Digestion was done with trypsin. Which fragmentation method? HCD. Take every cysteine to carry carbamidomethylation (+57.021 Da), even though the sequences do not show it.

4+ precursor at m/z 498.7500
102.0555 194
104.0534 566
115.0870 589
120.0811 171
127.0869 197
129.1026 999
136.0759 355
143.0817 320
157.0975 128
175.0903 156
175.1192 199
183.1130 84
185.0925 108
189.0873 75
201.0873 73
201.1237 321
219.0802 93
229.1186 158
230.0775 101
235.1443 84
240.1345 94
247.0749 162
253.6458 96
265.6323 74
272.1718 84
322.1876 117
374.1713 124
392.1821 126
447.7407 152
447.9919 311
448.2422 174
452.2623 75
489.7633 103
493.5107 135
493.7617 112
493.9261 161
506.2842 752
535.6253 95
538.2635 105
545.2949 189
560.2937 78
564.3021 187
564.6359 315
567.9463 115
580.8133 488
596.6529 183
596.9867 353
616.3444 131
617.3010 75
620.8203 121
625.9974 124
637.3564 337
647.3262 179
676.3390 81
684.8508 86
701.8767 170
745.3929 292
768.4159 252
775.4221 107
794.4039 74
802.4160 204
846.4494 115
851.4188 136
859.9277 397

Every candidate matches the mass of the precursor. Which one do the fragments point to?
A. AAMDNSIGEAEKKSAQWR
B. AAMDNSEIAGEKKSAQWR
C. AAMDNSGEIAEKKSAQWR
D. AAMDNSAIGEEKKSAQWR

Choice B (AAMDNSEIAGEKKSAQWR). Matched b and y fragment ions: 11 for A, 14 for B, 11 for C and 11 for D.

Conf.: fairly confident
Annotation: imm(E) at 102.0555; imm(M) at 104.0534; a2 at 115.0870; b2 at 143.0817; y1 at 175.1192; y7(2+) at 452.2623; y9(2+) at 545.2949; y4 at 560.2937; y10(2+) at 580.8133; y16(3+) at 617.3010; y11(2+) at 637.3564; y5 at 647.3262; y12(2+) at 701.8767; y13(2+) at 745.3929; y6 at 775.4221; y14(2+) at 802.4160; y15-17(2+) at 851.4188; y15(2+) at 859.9277